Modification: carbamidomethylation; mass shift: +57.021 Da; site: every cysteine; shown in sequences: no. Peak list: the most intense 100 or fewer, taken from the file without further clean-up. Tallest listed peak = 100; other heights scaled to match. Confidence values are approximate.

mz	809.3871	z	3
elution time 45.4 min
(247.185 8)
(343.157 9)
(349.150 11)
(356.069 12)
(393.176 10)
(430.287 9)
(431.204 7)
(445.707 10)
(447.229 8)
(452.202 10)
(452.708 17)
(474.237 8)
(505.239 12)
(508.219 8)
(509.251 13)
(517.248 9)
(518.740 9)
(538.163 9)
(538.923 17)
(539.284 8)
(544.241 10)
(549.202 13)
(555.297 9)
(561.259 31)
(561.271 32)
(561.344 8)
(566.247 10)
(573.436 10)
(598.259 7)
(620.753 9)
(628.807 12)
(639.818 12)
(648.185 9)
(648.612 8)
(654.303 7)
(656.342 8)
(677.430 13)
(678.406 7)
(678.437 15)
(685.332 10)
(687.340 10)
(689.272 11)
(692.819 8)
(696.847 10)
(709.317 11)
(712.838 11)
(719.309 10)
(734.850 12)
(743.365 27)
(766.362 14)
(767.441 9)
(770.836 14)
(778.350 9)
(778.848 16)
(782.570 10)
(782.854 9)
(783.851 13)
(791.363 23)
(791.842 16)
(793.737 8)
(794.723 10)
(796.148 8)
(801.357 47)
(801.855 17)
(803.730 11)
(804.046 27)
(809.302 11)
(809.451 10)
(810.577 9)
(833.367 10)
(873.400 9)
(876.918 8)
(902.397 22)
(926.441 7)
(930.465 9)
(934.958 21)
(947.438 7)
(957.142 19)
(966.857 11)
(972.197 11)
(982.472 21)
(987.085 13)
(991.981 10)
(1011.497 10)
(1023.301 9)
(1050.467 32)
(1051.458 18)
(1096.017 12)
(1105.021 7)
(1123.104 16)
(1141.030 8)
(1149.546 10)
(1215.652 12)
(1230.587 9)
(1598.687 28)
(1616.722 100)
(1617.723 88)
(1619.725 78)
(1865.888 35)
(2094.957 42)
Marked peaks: 447.229 = b4 | 452.202 = y8^2 | 544.241 = b5-17 | 555.297 = y5 | 561.271 = b5 | 656.342 = y6 | 687.340 = y12-17^2 | 743.365 = y7 | 873.400 = b8 | 1050.467 = y9 | 1096.017 = y19-17^2 | 1149.546 = y10 | 1865.888 = y16 | 2094.957 = y18
Hits: {"FALDNPNTYQLVFCSTGDHVK": "99%"}
Chemical formula: C108H160N28O34S
Theoretical neutral mass: 2425.1372 Da
Explained intensity: 17%
Bonds covered: 10 of 20
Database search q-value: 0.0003
Source protein: TetR-family transcriptional regulator (CCNA_01248, A0A0H3C8Z6)
Protein positions: 108-128
Protein's organism: Caulobacter vibrioides
Residues the ladder does not order: F1-L3, P6-T8, Y9-L11, G17-K21

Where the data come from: Organism: Caulobacter vibrioides NA1000. Conditions of this sample: strain: NA1000; medium: PYE. Proteolytic enzyme: trypsin. The instrument was timsTOF Pro.